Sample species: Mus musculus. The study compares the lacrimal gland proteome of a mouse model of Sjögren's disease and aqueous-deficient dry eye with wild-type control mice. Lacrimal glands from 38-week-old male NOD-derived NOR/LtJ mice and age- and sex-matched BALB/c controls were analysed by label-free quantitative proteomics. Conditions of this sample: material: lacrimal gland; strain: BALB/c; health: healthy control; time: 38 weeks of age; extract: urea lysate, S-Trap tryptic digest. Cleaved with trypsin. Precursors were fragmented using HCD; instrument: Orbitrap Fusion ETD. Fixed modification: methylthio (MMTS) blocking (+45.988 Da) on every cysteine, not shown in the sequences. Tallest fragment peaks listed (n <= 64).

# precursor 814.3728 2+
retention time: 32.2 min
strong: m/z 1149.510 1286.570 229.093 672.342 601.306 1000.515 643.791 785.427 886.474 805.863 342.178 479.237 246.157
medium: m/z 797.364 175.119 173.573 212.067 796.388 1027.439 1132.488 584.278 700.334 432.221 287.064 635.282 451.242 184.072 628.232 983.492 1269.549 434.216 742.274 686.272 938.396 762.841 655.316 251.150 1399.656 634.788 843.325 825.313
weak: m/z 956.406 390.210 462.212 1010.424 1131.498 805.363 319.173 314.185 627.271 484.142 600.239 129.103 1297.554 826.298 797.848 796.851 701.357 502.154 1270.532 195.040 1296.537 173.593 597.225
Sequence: NNIHCNTIAPNAGSR
Confidence in the match: secure
Modifications: only the fixed ones | Calculated monoisotopic mass: 1626.7355 Da | Precursor error: -2.7 ppm | Bond coverage: 11 of 14 | From protein: Peroxisomal multifunctional enzyme type 2 (Hsd17b4, P51660) | Residues: 185-199 | Stretches of unproven order: P10-N11, G13-S14
Interpreted peaks: y1 (175.119); b2-NH3 (212.067); b2 (229.093); int IH (251.150); int HC (287.064); a3 (314.185); y3 (319.173); b3 (342.178); y4 (390.210); a4 (451.242); b4-NH3 (462.212); b4 (479.237); int HCNT (502.154); y6-NH3 (584.278); a5 (600.239); y6 (601.306); b5 (628.232); y12-H2O++ (634.788); y12-NH3++ (635.282); y12++ (643.791); y7-NH3 (655.316); y7 (672.342); y13++ (700.334); b6 (742.274); y8 (785.427); prec-H2O++ (805.363); prec-NH3++ (805.863); b7-H2O (825.313); b7-NH3 (826.298); b7 (843.325); y9 (886.474); b8-H2O (938.396); b8 (956.406); y10-NH3 (983.492); y10 (1000.515); b9-NH3 (1010.424); b9 (1027.439); y11-H2O (1131.498); y11-NH3 (1132.488); y11 (1149.510); y12-NH3 (1269.549); y12 (1286.570); y13 (1399.656)